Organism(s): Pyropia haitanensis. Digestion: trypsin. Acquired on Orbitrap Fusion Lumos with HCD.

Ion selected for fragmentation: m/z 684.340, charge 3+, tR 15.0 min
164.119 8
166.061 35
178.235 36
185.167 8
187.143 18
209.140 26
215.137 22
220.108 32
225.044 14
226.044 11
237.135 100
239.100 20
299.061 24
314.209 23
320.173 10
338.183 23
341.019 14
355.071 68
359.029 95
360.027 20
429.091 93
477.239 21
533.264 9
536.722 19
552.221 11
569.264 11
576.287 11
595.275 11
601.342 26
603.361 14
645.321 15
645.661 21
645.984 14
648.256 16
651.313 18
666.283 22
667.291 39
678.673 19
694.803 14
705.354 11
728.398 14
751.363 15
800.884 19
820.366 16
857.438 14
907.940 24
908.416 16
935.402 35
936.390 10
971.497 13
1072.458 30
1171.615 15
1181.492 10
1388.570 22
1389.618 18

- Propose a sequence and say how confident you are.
  * VHTIVISTQHDDEVSNEK (high)

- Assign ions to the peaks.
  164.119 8 unassigned
166.061 35 unassigned
178.235 36 unassigned
185.167 8 unassigned
187.143 18 unassigned
209.140 26 a2
215.137 22 unassigned
220.108 32 unassigned
225.044 14 unassigned
226.044 11 unassigned
237.135 100 b2
239.100 20 unassigned
299.061 24 unassigned
314.209 23 internal TIV
320.173 10 b3-18
338.183 23 b3
341.019 14 unassigned
355.071 68 unassigned
359.029 95 unassigned
360.027 20 unassigned
429.091 93 unassigned
477.239 21 y4
533.264 9 unassigned
536.722 19 y9^2+
552.221 11 unassigned
569.264 11 unassigned
576.287 11 unassigned
595.275 11 unassigned
601.342 26 unassigned
603.361 14 unassigned
645.321 15 unassigned
645.661 21 unassigned
645.984 14 unassigned
648.256 16 unassigned
651.313 18 unassigned
666.283 22 unassigned
667.291 39 unassigned
678.673 19 p-17^3+
694.803 14 y12^2+
705.354 11 y6
728.398 14 unassigned
751.363 15 unassigned
800.884 19 y14^2+
820.366 16 y7
857.438 14 unassigned
907.940 24 y16^2+
908.416 16 unassigned
935.402 35 y8
936.390 10 unassigned
971.497 13 unassigned
1072.458 30 y9
1171.615 15 unassigned
1181.492 10 unassigned
1388.570 22 y12
1389.618 18 unassigned

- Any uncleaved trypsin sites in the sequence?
  None.